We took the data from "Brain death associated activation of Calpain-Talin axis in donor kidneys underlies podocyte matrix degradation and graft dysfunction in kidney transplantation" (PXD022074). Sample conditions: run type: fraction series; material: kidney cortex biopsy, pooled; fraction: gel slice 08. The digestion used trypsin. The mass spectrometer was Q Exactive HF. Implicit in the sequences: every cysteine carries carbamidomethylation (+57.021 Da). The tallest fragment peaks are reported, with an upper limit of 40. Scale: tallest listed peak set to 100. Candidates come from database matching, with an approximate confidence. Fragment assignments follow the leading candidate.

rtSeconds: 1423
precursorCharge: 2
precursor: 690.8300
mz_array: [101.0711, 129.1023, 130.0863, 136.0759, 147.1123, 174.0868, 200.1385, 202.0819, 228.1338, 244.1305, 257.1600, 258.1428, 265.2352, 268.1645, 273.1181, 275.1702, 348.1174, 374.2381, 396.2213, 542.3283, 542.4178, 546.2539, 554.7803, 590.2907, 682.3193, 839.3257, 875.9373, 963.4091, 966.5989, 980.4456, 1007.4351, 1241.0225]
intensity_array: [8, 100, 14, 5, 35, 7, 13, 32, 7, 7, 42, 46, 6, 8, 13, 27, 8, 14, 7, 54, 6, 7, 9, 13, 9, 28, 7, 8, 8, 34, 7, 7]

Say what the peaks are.
147.1123 -> y1, 275.1702 -> y2, 374.2381 -> y3, 542.3283 -> y5, 980.4456 -> y8, 554.7803 -> y9(2+), 590.2907 -> y10(2+), 202.0819 -> b2, 273.1181 -> b3, 839.3257 -> b7, 129.1023 -> y1-18, 130.0863 -> y1-17, 257.1600 -> y2-18, 258.1428 -> y2-17, 963.4091 -> y8-17, 546.2539 -> y9-17(2+), 174.0868 -> a2, 682.3193 -> p-17(2+), 200.1385 -> internal AK, 228.1338 -> internal VQ, 244.1305 -> internal KD, 268.1645 -> internal PAV, 396.2213 -> internal PAVQ, 101.0711 -> imm Q, 136.0759 -> imm Y

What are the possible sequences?
NSAKDCYPAVQK (very high)

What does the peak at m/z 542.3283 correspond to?
The signal at m/z 542.3283 corresponds to y5, namely the last 5 residues (PAVQK), charge 1+.

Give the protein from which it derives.
Importin subunit beta-1 (KPNB1, Q14974), residues 538 to 549.